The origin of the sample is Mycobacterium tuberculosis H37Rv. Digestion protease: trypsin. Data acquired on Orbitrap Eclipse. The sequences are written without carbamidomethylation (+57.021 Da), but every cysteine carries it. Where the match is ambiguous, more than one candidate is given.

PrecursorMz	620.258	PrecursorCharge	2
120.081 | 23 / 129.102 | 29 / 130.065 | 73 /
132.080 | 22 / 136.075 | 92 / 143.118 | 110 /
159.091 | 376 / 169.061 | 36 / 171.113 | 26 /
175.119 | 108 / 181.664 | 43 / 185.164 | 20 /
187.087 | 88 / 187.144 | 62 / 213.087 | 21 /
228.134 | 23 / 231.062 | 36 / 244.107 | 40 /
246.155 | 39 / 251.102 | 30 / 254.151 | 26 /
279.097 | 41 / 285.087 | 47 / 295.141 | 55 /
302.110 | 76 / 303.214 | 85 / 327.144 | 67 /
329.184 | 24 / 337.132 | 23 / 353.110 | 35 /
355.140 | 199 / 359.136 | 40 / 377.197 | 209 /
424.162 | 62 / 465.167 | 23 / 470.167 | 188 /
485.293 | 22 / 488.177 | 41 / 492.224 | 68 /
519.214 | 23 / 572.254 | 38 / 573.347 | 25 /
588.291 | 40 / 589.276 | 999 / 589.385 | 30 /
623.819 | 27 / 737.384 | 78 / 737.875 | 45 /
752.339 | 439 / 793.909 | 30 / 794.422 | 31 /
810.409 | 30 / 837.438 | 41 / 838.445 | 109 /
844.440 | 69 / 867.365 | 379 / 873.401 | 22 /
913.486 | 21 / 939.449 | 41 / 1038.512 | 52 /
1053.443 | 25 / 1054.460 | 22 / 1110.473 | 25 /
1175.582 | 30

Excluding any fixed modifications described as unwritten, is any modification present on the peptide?
None to report.

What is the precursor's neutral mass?
Multiplying (m/z − 1.00728) by 2 gives a neutral mass of 1238.501 Da.

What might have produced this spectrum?
EGWDYPDMAR
Chance of being right: 99%

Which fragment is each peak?
y5 (589.276), y6 (752.339), y7 (867.365), imm W (159.091), y3 (377.197), b3-18 (355.140), b4-18 (470.167), y1 (175.119), imm Y (136.075), y4 (492.224), y5(2+) (295.141), int. DY (279.097), b4 (488.177), int. GWD (359.136), int. GW (244.107), y2 (246.155), y5-17 (572.254), b2-18 (169.061), int. DY-28 (251.102), y8 (1053.443), y9 (1110.473), int. PD (213.087)